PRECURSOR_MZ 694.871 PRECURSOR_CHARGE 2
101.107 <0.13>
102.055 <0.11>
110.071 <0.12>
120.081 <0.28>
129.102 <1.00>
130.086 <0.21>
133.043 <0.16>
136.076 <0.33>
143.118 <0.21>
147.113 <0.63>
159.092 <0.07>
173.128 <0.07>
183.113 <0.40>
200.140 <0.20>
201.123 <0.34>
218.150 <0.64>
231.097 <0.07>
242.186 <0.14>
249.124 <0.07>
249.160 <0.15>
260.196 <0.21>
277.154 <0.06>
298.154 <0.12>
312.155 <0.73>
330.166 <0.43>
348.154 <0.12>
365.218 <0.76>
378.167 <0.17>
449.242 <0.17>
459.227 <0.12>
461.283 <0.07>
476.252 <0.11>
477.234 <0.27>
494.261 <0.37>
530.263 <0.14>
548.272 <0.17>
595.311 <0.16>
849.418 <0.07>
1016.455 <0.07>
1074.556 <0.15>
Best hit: KWDIC(cam)AGNAILK (90%)
Mods: carbamidomethylation on C5; Elemental formula: C62H101N17O17S; Calculated monoisotopic mass: 1387.7282 Da; Share of listed intensity explained: 30%; Protein match: Golgi-resident adenosine 3',5'-bisphosphate 3'-phosphatase (BPNT2, Q9NX62); Location: 298-309; Protein's organism: Homo sapiens; Measured neutral mass: 1387.727 Da
Peak annotations:
ion	m/z
a1	101.11
y1-H2O	129.10
y1-NH3	130.09
Imm-C(cam)	133.04
y1	147.11
Imm-W	159.09
y2-H2O	242.19
y2	260.20
b2-NH3	298.15
b9	1016.46
y10	1074.56

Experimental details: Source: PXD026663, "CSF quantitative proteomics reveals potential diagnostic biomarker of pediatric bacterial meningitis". The sample was obtained from Homo sapiens. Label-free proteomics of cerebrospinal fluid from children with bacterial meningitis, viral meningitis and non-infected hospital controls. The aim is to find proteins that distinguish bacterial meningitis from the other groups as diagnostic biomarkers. Conditions of this sample: material: cerebrospinal fluid. Digestion enzyme: trypsin. The instrument was Q Exactive. Charge deconvolution was applied to those fragments whose charge was readable.